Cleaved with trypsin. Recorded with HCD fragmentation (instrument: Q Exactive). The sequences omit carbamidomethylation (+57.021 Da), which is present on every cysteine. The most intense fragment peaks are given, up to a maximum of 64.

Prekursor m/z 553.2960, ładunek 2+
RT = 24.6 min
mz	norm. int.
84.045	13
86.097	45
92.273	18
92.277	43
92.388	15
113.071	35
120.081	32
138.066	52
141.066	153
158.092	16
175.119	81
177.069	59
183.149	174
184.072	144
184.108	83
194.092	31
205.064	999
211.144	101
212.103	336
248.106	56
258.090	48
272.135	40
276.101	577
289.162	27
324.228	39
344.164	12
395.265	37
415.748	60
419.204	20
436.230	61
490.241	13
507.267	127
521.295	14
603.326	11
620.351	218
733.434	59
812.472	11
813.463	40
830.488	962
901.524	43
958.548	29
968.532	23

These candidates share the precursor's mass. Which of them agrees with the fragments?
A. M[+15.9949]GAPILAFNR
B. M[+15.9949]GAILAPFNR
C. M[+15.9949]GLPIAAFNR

Answer: A
The b and y ions that match come to 12 for A, 9 for B and 7 for C.

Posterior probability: 0.99
What each peak is:
- immonium L/I, 86.097
- immonium F, 120.081
- b2-CH4SO, 141.066
- y1-NH3, 158.092
- y1, 175.119
- a2, 177.069
- internal-PI-CO, 183.149
- b2, 205.064
- internal-PI, 211.144
- b3-CH4SO, 212.103
- a3, 248.106
- b3-H2O, 258.090
- y2-NH3, 272.135
- b3, 276.101
- y2, 289.162
- internal-PIL, 324.228
- internal-APIL, 395.265
- y7++, 415.748
- y3-NH3, 419.204
- y3, 436.230
- y4-NH3, 490.241
- y4, 507.267
- parent-CH4SO++, 521.295
- y5-NH3, 603.326
- y5, 620.351
- y6, 733.434
- y7-NH3, 813.463
- y7, 830.488
- y8, 901.524
- y9, 958.548